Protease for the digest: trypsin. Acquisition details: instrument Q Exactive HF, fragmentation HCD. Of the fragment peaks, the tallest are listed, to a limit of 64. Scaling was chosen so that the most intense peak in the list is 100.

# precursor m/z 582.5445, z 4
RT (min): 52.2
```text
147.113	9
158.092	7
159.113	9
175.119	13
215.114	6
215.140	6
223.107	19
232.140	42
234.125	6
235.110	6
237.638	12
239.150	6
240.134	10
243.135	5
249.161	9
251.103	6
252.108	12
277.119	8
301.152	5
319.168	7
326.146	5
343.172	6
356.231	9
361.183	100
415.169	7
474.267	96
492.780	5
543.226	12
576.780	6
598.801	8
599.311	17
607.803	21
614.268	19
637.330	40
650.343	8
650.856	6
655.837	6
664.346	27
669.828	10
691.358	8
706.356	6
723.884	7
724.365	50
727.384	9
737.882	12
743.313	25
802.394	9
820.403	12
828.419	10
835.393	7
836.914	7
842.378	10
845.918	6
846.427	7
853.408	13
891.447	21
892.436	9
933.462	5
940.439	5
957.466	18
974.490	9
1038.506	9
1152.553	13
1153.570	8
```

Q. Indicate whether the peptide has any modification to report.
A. None.

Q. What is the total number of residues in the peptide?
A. Residue count: 19.

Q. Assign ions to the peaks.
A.
158.092 → y(1)-NH3
175.119 → y(1)
215.114 → y(2)-NH3
215.140 → int EL-CO
223.107 → int SY-CO
232.140 → y(2)
237.638 → y(4)++
239.150 → b(2)-H2O
240.134 → b(2)-NH3
243.135 → int EL
251.103 → int SY
277.119 → int FE
319.168 → y(5)++
343.172 → y(3)-H2O
356.231 → b(3)
361.183 → y(3)
474.267 → y(4)
598.801 → b(10)-H2O++
599.311 → b(5)
607.803 → b(10)++
637.330 → y(5)
655.837 → b(11)-NH3++
664.346 → b(11)++
706.356 → y(6)-H2O
724.365 → y(6)
727.384 → b(6)
737.882 → b(12)++
802.394 → b(13)++
828.419 → b(7)
835.393 → y(7)-H2O
836.914 → b(14)-H2O++
845.918 → b(14)++
846.427 → b(14)++ isotope
853.408 → y(7)
940.439 → b(8)-NH3
957.466 → b(8)

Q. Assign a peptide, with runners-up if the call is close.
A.
1. KQVQDQTEKELFESYIEGR - very strong

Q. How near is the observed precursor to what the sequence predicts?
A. The theoretical m/z is 582.5433, which gives an error of +2.1 ppm.

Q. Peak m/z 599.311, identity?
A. The peak at m/z 599.311 is b(5): the first 5 residues (KQVQD), charge 1+.

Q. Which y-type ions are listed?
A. y1, y2, y3, y4, y5, y6 and y7.